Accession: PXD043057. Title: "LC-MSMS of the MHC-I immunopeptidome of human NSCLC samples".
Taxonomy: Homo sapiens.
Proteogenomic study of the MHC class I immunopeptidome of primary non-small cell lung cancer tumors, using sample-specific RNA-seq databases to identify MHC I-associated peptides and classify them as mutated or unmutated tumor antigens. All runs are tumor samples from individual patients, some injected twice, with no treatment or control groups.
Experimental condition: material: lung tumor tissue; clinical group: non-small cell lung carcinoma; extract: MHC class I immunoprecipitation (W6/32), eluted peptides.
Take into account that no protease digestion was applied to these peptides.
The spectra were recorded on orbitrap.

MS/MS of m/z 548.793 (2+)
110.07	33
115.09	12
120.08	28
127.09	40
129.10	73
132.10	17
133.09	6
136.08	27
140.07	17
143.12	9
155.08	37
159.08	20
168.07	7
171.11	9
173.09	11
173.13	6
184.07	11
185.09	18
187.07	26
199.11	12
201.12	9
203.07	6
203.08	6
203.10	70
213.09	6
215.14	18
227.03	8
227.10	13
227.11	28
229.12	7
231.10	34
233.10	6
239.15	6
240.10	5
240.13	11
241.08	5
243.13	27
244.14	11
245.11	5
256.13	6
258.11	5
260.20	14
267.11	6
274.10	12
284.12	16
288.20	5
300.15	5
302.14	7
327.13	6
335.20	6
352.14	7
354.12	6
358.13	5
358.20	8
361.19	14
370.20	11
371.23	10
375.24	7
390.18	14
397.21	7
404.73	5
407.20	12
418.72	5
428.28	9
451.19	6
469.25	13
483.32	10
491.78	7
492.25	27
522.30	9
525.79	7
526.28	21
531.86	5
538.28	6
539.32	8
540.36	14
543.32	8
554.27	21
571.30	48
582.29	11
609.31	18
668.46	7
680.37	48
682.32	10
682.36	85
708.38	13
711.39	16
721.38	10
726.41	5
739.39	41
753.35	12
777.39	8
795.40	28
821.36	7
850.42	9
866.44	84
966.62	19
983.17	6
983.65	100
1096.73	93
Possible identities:
#1 SRYFKGPEL 99%
Modified residues: none; Matched intensity: 24%; Bond coverage: 7 of 8; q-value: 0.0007; Neutral mass: 1095.571 Da
Fragment ions: b5 682.36; b6 739.39; b2-NH3 227.11; Imm-F 120.08; y2-H2O 243.13; Imm-Y 136.08; b4 554.27; a4 526.28; y1 132.10; a6 711.39; internal GPE 284.12; b3-NH3 390.18; b6-H2O++ 361.19; b3 407.20; b6++ 370.20; b2 244.14; b6-H2O 721.38; y5 543.32; y3 358.20; y4-H2O 397.21; b7++ 418.72